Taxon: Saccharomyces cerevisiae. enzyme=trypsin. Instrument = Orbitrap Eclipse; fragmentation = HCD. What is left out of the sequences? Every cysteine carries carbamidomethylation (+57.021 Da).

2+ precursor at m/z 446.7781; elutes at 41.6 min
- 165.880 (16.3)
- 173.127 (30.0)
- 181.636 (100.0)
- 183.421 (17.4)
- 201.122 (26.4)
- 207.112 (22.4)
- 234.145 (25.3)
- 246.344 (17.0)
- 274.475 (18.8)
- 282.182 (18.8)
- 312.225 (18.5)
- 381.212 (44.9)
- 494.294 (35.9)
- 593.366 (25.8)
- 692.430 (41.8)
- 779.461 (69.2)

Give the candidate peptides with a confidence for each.
LSVVLFSK (0.99)

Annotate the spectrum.
234.145: y2 +SK, 381.212: y3 +F, 494.294: y4 +L, 593.366: y5 +V, 692.430: y6 +V, 779.461: y7 +S, 201.122: b2 +LS, 282.182: b3-H2O, 173.127: a2, 312.225: int. VVL

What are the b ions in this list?
b2.

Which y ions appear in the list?
y2, y3, y4, y5, y6 and y7.

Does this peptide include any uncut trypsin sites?
No missed cleavages.

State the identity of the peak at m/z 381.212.
The peak at m/z 381.212 is assigned to y3, which represents the last 3 residues (FSK), charge 1+.